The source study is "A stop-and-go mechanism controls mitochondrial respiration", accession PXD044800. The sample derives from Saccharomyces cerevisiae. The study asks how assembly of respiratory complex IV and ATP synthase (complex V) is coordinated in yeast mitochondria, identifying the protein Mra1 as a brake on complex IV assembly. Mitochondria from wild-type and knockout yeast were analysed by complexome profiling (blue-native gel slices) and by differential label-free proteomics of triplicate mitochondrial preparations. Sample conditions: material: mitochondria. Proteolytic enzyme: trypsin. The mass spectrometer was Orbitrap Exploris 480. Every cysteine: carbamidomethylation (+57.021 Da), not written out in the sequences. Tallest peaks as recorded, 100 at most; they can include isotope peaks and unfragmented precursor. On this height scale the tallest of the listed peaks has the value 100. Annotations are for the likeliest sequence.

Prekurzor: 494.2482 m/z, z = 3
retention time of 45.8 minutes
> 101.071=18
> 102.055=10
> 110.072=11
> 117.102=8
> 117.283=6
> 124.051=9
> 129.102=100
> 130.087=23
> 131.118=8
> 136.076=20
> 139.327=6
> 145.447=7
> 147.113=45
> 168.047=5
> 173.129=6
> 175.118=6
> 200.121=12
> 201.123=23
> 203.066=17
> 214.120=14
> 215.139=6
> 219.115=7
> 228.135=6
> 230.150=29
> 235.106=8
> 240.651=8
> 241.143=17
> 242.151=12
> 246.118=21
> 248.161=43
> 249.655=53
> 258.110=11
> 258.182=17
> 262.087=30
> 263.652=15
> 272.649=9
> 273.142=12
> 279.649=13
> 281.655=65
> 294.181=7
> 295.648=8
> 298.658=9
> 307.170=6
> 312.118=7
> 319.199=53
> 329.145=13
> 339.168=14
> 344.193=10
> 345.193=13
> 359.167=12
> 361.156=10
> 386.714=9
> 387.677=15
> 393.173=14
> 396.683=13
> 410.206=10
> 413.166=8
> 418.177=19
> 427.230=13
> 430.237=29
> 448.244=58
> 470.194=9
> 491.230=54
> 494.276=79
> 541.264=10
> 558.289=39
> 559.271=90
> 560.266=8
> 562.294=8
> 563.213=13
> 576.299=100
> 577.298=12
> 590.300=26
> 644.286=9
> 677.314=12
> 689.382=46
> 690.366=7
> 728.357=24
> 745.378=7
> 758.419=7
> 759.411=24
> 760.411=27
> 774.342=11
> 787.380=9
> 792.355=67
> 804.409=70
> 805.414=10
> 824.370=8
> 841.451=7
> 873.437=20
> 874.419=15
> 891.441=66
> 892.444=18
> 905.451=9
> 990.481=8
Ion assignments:
147.113,y1
248.161,y2
319.199,y3
448.244,y4
576.299,y5
689.382,y6
345.193,y6²⁺
804.409,y7
891.441,y8
230.150,b2
344.193,b3
491.230,b4
246.118,b4²⁺
590.300,b5
295.648,b5²⁺
339.168,b6²⁺
792.355,b7
396.683,b7²⁺
129.102,y1-H2O
130.087,y1-NH3
558.289,y5-H2O
559.271,y5-NH3
279.649,y5-H2O²⁺
787.380,y7-NH3
873.437,y8-H2O
874.419,y8-NH3
560.266,y10-H2O²⁺
427.230,b4-CH4SO
728.357,b7-CH4SO
774.342,b7-H2O
387.677,b7-H2O²⁺
203.066,int. SD
242.151,int. IQ
258.110,int. QE
262.087,int. NM[Oxidation]
329.145,int. QEA
361.156,int. NM[Oxidation]V
101.071,immonium Q
102.055,immonium E
577.298,y5 isotope
805.414,y7 isotope
892.444,y8 isotope
Peptide: TKNM[Oxidation]VSDIQEATK (0.99)
Modifications: oxidation on M4
Molecular formula: C60H105N17O24S
Precursor error: -0.8 ppm
Share of listed intensity explained: 63%
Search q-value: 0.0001
Species: Saccharomyces cerevisiae
Neutral mass: 1479.723 Da